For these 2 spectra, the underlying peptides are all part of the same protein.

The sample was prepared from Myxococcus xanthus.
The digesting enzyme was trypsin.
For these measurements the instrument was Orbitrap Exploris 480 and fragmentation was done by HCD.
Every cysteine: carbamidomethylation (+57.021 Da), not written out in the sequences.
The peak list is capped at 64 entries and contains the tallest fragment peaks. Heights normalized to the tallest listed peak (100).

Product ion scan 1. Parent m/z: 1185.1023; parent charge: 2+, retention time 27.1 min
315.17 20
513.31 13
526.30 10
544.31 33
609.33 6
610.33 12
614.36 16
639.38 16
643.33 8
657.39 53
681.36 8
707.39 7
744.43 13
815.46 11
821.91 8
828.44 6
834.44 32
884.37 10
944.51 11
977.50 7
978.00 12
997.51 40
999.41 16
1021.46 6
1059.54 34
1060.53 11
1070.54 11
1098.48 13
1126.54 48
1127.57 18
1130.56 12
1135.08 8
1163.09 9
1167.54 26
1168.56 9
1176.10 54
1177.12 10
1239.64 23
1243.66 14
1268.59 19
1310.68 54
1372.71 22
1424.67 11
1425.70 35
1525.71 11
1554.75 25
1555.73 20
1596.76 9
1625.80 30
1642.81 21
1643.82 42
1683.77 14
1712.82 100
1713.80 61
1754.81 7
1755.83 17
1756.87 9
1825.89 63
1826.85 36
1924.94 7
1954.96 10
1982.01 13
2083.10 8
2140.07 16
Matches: {"TKGTGVISAEDAIEYGYTGPALR": 0.99}
Annotation: 315.17: internal GTGV; 513.31: y_5+; 526.30: b_6-H2O+; 544.31: b_6+; 614.36: y_6+; 639.38: b_7-H2O+; 657.39: b_7+; 744.43: b_8+; 815.46: b_9+; 834.44: y_8+; 944.51: b_10+; 997.51: y_9+; 1059.54: b_11+; 1070.54: y_21++; 1126.54: y_10+; 1130.56: b_12+; 1176.10: precursor-H2O++; 1239.64: y_11+; 1243.66: b_13+; 1310.68: y_12+; 1372.71: b_14+; 1425.70: y_13+; 1554.75: y_14+; 1625.80: y_15+; 1712.82: y_16+; 1755.83: b_17+; 1825.89: y_17+; 1924.94: y_18+; 1982.01: y_19+; 2140.07: y_21+

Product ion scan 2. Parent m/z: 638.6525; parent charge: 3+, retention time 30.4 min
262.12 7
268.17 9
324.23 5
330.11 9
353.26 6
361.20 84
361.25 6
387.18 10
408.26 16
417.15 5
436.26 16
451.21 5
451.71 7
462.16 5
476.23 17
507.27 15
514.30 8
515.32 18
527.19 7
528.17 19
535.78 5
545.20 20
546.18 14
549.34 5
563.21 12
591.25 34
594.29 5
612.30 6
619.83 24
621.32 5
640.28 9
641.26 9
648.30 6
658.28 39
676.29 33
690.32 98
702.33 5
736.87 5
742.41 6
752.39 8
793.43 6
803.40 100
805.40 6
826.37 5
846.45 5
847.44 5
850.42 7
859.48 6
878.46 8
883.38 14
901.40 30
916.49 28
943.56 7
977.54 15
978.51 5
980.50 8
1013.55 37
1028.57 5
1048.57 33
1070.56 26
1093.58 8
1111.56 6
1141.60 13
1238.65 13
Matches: {"QAM[Oxidation]DTIPAGPIIVDDWR": 0.99}
Annotation: 268.17: internal GPI; 324.23: internal PII; 330.11: b_3-NH3+; 361.20: y_2+; 436.26: internal PAGPI; 462.16: b_4+; 476.23: y_3+; 507.27: y_8++; 535.78: y_9++; 545.20: b_5-H2O+; 546.18: b_5-NH3+; 549.34: internal PAGPII; 563.21: b_5+; 591.25: y_4+; 612.30: b_6-CH4SO+; 619.83: y_11++; 648.30: a_6+; 658.28: b_6-H2O+; 676.29: b_6+; 690.32: y_5+; 803.40: y_6+; 826.37: b_8-H2O+; 901.40: b_9+; 916.49: y_7+; 1070.56: y_9+; 1141.60: y_10+; 1238.65: y_11+

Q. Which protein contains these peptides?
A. NADH-quinone oxidoreductase subunit D (nuoD, Q1D8S7).

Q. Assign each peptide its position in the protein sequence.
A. TKGTGVISAEDAIEYGYTGPALR (224-246), QAMDTIPAGPIIVDDWR (298-314).

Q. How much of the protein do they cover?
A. Coverage = 40/415 residues = 10%.